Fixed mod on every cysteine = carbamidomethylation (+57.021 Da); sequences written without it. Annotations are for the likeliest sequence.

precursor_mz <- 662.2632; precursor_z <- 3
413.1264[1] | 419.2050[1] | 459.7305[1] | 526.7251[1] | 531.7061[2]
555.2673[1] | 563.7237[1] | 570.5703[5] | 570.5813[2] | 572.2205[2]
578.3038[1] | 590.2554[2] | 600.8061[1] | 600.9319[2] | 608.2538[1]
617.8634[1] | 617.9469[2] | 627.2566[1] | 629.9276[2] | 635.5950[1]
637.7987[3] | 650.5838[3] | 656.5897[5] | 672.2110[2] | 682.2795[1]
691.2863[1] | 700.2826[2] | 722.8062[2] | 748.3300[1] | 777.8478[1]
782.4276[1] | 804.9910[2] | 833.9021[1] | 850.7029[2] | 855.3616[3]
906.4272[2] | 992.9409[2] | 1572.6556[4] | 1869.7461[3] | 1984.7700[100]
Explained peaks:
  572.2205 y4
  700.2826 y5 +Q
  526.7251 y9^2
  608.2538 y10^2 +Y
  1572.6556 y13 +EEV
  855.3616 y14^2 +H
  1869.7461 y15 +C
  413.1264 b3 +DCH
  656.5897 prec-17^3
  1984.7700 prec
Call: DCHEEVYAGSHQY[Phospho]PGR, 90%
Chemical formula: C80H114N25O31PS
Monoisotopic mass: 1983.7571 Da
Precursor mass error: +5.4 ppm
Share of listed intensity explained: 70%
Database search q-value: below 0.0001
Source protein: Golgi resident protein GCP60 (ACBD3, Q9H3P7)
Species: Homo sapiens
Precursor neutral mass: 1983.768 Da

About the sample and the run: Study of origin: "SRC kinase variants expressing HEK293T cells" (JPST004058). Taxon: Homo sapiens. Experimental condition: strain: HEK293T; material: cell lysate; extract: TiO2 phosphopeptide enrichment. Proteins were subjected to digestion with trypsin.